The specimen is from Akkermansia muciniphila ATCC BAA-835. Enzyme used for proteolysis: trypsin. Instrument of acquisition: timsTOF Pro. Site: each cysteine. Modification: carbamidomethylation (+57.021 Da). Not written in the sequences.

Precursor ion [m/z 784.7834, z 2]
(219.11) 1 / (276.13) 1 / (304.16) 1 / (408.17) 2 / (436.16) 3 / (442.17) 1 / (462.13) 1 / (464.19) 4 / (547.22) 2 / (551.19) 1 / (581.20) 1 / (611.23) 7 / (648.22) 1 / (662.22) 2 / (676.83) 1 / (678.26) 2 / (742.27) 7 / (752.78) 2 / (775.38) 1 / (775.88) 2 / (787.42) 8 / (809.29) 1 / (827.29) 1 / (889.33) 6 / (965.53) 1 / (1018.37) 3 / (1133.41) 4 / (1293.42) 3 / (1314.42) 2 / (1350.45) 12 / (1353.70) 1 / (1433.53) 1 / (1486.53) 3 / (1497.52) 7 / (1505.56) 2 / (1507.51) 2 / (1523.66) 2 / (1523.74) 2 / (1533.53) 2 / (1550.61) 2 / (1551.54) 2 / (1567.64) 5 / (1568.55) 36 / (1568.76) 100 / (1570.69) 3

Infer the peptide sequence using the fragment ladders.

The precursor sits at m/z 784.7834 with charge 2+, so the neutral mass is 1567.552 Da.

We read the y series from the C-terminus, starting from water plus a proton (19.018):
y2 304.16: +285.14 = maybe E + R, or V + W; order not shown
y3 464.19: +160.03 = C(+57.02)
y4 611.23: +147.04 = M(+15.99)
y5 742.27: +131.04 = M
y6 889.33: +147.06 = F
y7 1018.37: +129.04 = E
y8 1133.41: +115.04 = D
y10 1350.45: +217.04 = maybe C(+57.02) + G; order not shown
y11 1497.52: +147.07 = F
Step from the final y ion to the whole peptide (MH+): 71.04 = A

b fragments, read from the N-terminus, starting with one proton (1.007):
b2 219.11: +218.10 = maybe A + F; order not shown
b3 276.13: +57.02 = G
b4 436.16: +160.03 = C(+57.02)
b5 551.19: +115.03 = D
b7 827.29: +276.10 = maybe E + F; order not shown

Putting the steps together: AFGCDEFMM[Oxidation]C[285.14 Da]. This is not a full sequence.

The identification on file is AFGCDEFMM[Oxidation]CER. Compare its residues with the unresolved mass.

ER weighs 285.144, for the gap of 285.14.
Calculated mass 1567.556 Da; observed 1567.552 Da.

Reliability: 98%
Ion assignments: 219.11 [b2], 276.13 [b3], 304.16 [y2], 408.17 [a4], 436.16 [b4], 462.13 [int(GCDE)], 464.19 [y3], 551.19 [b5], 611.23 [y4], 662.22 [b6-18], 678.26 [y5-64], 742.27 [y5], 752.78 [parent-64^2+], 809.29 [b7-18], 827.29 [b7], 889.33 [y6], 1018.37 [y7], 1133.41 [y8], 1293.42 [y9], 1350.45 [y10], 1497.52 [y11], 1568.55 [parent]